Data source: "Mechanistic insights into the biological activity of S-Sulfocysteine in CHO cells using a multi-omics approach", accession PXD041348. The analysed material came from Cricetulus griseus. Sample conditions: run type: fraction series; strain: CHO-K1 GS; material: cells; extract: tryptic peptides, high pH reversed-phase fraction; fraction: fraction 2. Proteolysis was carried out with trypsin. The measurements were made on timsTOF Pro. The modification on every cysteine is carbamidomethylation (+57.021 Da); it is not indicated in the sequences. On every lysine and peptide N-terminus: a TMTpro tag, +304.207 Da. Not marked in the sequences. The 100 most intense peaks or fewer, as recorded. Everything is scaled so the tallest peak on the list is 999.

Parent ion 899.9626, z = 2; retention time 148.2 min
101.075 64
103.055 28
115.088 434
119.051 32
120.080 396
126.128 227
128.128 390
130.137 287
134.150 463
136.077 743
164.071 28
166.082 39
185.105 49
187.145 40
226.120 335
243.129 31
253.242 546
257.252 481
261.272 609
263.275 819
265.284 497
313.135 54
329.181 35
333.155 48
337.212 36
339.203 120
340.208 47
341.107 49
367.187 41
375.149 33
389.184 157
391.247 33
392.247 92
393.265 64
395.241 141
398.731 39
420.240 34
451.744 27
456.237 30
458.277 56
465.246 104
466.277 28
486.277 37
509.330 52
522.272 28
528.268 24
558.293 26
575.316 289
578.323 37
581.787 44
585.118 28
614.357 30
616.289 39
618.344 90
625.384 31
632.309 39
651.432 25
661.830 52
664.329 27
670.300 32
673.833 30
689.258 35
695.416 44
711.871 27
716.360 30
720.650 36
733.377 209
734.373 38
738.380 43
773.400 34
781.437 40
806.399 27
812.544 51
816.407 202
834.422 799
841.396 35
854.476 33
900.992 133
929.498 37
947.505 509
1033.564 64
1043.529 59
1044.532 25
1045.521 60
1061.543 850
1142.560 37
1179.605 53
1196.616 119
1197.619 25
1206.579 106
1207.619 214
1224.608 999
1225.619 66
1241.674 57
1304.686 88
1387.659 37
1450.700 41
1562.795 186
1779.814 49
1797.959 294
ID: SPEDTLNYPQLFA
ID confidence: 99%
Matched intensity: 54%
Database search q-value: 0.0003
Taxon: Cricetulus griseus
Stretches of unproven order: P2-E3, P9-L11, F12-A13
Matched peaks: 120.08 imm(F); 126.13 tag reporter; 128.13 tag reporter; 130.14 tag reporter; 134.15 tag reporter; 136.08 imm(Y); 226.12 int PQ; 329.18 int TLN; 339.20 int PQL; 340.21 int PQL M+1; 389.18 int YPQ; 392.25 b1; 558.29 y5-NH3; 575.32 y5; 618.34 b3; 733.38 b4; 738.38 y6; 816.41 b5-H2O; 834.42 b5; 929.50 b6-H2O; 947.51 b6; 1043.53 b7-H2O; 1044.53 b7-H2O M+1; 1061.54 b7; 1196.62 a8; 1197.62 a8 M+1; 1206.58 b8-H2O; 1224.61 b8; 1225.62 b8 M+1; 1562.80 b11